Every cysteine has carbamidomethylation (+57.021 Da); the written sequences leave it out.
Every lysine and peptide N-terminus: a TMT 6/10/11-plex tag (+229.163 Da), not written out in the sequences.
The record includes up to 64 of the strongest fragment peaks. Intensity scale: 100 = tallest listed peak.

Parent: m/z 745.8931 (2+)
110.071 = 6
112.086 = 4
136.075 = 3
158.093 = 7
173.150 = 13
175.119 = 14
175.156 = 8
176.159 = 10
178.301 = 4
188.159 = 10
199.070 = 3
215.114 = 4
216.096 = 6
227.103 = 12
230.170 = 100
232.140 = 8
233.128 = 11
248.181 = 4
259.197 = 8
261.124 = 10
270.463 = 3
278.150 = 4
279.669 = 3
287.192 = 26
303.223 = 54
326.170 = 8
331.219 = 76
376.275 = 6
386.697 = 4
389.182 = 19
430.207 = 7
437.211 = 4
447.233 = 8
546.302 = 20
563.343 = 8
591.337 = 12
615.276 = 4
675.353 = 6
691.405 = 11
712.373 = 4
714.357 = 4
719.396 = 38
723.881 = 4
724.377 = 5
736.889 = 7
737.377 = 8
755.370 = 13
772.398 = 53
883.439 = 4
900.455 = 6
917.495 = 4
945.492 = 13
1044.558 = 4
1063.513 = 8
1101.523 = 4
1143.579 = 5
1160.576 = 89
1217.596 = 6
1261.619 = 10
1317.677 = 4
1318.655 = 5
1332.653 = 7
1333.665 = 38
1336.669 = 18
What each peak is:
175.12 y1 +R
232.14 y2 +G
447.23 y4 +SQ
546.30 y5 +V
675.35 y6 +E
772.40 y7 +P
386.70 y7(2+)
900.46 y8 +Q
1063.51 y9 +Y
1160.58 y10 +P
331.22 b1 +T
591.34 b3 +PY
719.40 b4 +Q
945.49 b6 +PE
1044.56 b7 +V
158.09 y1-NH3
215.11 y2-NH3
430.21 y4-NH3
755.37 y7-NH3
883.44 y8-NH3
303.22 a1
563.34 a3
691.41 a4
917.50 a6
736.89 p-H2O(2+)
737.38 p-NH3(2+)
227.10 internal-PE
233.13 internal-PY-CO
261.12 internal-PY
326.17 internal-PEV
389.18 internal-PYQ
615.28 internal-PYQPE
112.09 imm(R-NH3)
136.08 imm(Y)
230.17 tag ion
What it could be:
- TPYQPEVSQGR	near certain
Modified residues: only the fixed ones | Chemical formula: C62[13C]4H104N17[15N]O21 | Monoisotopic mass: 1489.7728 Da | Error: -0.8 ppm | Intensity explained: 74% | Bonds covered: 9 of 10 | Cleavage: one end was not made by the enzyme | Order taken from the database: S8-Q9

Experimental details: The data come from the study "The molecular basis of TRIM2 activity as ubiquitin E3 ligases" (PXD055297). Species in the dataset: Homo sapiens and Mus musculus. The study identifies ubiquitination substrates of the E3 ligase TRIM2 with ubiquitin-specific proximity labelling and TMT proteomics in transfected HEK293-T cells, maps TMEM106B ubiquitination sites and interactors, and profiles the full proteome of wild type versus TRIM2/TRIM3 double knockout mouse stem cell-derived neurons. Conditions of this sample: method: TMT isobaric labelling, high pH reversed-phase fractionation, nanoLC-MS/MS DDA; fraction: fraction 7. Proteolytic enzyme: trypsin. Tandem mass spectra were obtained by HCD.